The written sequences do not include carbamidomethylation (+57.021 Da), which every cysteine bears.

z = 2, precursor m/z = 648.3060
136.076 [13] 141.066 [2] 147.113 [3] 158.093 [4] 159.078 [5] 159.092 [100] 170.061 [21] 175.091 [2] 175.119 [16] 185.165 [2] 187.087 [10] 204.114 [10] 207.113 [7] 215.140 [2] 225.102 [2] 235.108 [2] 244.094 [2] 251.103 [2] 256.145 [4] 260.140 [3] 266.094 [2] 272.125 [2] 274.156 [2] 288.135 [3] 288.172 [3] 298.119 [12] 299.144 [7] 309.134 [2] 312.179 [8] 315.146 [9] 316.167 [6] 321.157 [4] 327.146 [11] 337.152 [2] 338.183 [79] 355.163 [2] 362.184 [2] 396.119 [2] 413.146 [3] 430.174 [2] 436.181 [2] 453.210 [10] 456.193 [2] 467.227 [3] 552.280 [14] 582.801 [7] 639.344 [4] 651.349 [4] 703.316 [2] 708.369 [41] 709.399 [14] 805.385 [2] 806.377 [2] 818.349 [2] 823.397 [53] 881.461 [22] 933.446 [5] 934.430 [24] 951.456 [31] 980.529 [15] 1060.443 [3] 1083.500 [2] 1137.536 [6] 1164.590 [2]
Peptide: GTWQDGVVDYR - 0.99
Modifications: none
Chemical formula: C57H82N16O19
Calculated mass: 1294.5942 Da
Cleavages seen: 9 of 10
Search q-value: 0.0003
Measured neutral mass: 1294.597 Da
Residues whose order the peaks leave open: G1-T2
Annotation: immonium Y = 136.076, b2-H2O = 141.066, y1-NH3 = 158.093, b2 = 159.078, immonium W = 159.092, y1 = 175.119, internal-QD = 244.094, internal-TW-CO = 260.140, internal-DGV = 272.125, internal-TW = 288.135, internal-WQ = 315.146, y2-NH3 = 321.157, b3-H2O = 327.146, y2 = 338.183, internal-WQD = 430.174, y3-NH3 = 436.181, y3 = 453.210, b4-NH3 = 456.193, y8-H2O 2+ = 467.227, y4 = 552.280, y5 = 651.349, y6 = 708.369, y7-H2O = 805.385, y7-NH3 = 806.377, y7 = 823.397, y8-H2O = 933.446, y8-NH3 = 934.430, y8 = 951.456, y9 = 1137.536

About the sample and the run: Sample organism: Bombyx mori. Conditions of this sample: material: whole animal; time: pupa, day 3 post-pupation; stage: pupa. Digested with trypsin. Instrument and fragmentation method: Orbitrap Exploris 480, HCD.